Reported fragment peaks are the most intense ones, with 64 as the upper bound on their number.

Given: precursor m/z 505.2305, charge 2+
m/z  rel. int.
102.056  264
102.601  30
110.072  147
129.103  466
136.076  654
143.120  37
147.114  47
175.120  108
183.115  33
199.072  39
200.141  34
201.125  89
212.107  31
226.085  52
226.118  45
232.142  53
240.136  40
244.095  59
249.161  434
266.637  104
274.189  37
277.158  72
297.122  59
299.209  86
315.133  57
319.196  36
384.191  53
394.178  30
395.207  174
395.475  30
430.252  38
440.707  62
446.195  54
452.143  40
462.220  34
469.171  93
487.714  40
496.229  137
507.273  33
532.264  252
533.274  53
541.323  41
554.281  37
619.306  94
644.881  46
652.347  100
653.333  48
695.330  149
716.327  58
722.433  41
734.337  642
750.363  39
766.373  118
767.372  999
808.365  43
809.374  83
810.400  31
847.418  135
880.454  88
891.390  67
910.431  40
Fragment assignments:
175.120 → y1 +R
232.142 → y2 +G
395.207 → y3 +Y
532.264 → y4 +H
266.637 → y4++
695.330 → y5 +Y
766.373 → y6 +A
440.707 → y7++ +N
244.095 → b2 +EN
315.133 → b3 +A
226.085 → b2-H2O
297.122 → b3-H2O
102.056 → a1
496.229 → p-H2O++
110.072 → imm H
136.076 → imm Y
Candidate: ENAYHYGR (prob. 99%)
Chemical formula: C44H60N14O14
Calculated monoisotopic mass: 1008.4413 Da
Mass error: +5.1 ppm
Intensity explained: 34%
From protein: Elongation factor 4 (lepA, A0A4P6HY67)

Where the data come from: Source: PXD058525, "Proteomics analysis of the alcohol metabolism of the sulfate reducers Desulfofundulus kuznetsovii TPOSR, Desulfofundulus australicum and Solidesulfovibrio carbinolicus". Experimental condition: material: cells; genotype: wild type; treatment: electron donor: methanol; dose: 20 mM; medium: sulfate basal medium with cobalt and vitamin B12; time: mid-exponential phase. Proteolysis was carried out with trypsin. Which instrument and fragmentation? Orbitrap Exploris 480 and HCD.